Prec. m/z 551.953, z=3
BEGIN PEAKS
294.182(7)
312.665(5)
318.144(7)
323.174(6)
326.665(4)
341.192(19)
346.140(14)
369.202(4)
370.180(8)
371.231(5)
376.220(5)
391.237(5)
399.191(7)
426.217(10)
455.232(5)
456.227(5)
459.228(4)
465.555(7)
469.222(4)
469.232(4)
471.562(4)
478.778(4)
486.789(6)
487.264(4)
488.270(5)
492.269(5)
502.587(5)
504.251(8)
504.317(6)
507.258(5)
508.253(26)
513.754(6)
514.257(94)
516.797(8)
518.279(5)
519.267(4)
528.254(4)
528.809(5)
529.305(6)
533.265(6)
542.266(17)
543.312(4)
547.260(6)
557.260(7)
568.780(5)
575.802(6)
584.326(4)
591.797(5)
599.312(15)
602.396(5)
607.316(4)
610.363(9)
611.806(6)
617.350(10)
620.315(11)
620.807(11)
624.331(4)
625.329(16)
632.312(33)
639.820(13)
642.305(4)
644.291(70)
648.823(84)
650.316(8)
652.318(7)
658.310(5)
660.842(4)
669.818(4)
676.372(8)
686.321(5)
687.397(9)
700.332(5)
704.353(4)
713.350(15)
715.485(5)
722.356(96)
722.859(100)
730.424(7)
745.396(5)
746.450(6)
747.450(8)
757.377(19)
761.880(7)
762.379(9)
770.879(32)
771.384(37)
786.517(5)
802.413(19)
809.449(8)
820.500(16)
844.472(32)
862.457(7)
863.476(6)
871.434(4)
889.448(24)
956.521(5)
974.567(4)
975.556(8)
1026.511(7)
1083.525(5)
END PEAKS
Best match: LPFGGVGHSGIGAYHGK (confident, 99%)
PTMs: none
Formula: C76H112N22O20
Calculated monoisotopic mass: 1652.8423 Da
Share of listed intensity explained: 54%
Backbone bonds with an ion: 13 of 16
Measured neutral mass: 1652.837 Da
Order not fixed by the main ion series: G12-A13, H15-K17
Fragment annotation: y3 at 341.192; y4 at 504.251; y6 at 632.312; y7 at 745.396; y8 at 802.413; y9 at 889.448; y10 at 1026.511; y10(2+) at 513.754; y11 at 1083.525; y11(2+) at 542.266; y12(2+) at 591.797; y13(2+) at 620.315; y14(2+) at 648.823; y15(2+) at 722.356; y16(2+) at 770.879; y16(3+) at 514.257; b10(2+) at 455.232; b13(2+) at 575.802; y9-H2O at 871.434; y11-H2O(2+) at 533.265; y13-NH3(2+) at 611.806; y14-H2O(2+) at 639.820; y15-H2O(2+) at 713.350; y16-H2O(2+) at 761.880; y16-NH3(2+) at 762.379; y15(2+) 13C at 722.859; y16(2+) 13C at 771.384

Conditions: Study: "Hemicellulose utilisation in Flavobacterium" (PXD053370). Material from Flavobacterium sp. F52 was analysed. The sample: material: whole cells; medium: minimal A medium with glucose. The proteins were cleaved with trypsin. Acquisition was done on Orbitrap Fusion.